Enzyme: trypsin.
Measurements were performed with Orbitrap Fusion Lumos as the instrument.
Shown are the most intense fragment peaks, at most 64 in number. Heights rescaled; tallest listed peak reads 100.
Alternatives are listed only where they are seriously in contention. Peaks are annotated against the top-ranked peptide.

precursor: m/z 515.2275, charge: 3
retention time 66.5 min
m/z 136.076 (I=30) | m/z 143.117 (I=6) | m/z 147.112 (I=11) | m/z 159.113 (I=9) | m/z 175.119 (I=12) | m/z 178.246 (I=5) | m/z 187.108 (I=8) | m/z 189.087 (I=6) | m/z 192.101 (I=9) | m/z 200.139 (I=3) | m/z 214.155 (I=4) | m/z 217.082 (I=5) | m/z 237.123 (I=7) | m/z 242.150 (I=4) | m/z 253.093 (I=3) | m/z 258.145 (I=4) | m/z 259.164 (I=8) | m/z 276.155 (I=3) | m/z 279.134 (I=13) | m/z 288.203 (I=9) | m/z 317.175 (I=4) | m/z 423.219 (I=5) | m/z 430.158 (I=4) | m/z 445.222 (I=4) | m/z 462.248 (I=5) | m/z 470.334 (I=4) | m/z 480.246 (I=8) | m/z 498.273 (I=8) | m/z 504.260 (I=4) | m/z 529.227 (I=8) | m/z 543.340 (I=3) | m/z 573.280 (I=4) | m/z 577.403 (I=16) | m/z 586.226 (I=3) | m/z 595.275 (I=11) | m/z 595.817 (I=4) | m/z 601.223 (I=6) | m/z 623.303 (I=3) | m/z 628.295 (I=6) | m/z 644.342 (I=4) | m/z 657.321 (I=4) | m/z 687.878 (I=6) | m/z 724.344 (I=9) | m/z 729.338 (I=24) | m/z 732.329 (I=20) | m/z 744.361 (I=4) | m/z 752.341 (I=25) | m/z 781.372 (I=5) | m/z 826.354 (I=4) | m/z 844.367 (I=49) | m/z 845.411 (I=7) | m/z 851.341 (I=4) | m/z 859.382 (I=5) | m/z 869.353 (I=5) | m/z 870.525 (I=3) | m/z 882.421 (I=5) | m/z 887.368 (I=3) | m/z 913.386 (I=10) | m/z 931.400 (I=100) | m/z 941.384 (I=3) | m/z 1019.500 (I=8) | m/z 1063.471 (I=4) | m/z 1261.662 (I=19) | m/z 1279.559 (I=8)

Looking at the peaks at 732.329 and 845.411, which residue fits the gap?
Gap of 113.082 observed, consistent with residue mass 113.084 for leucine or isoleucine (L/I).

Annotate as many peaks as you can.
{"b7-H2O": 931.400, "imm(Y)": 136.076, "y6": 732.329, "y1": 147.112, "y5": 595.275, "y4": 480.246, "y10": 1279.559, "a2": 237.123, "y7": 845.411, "y3": 423.219, "y2-H2O": 258.145, "y8": 1063.471, "y2": 276.155}

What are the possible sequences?
YTSEW[Dioxidation]LHDGFEK (90%)

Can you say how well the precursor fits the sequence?
Computed m/z 515.2282, giving -1.3 ppm error.

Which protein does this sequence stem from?
2-oxoglutarate dehydrogenase, mitochondrial (g.20848, A0A1B6EUW2, Cuerna arida), residues 548 to 559; it is shared, with other genes numbering 1.

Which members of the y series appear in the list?
y1, y2, y3, y4, y5, y6, y7, y8 and y10.

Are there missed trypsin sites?
No missed cleavages.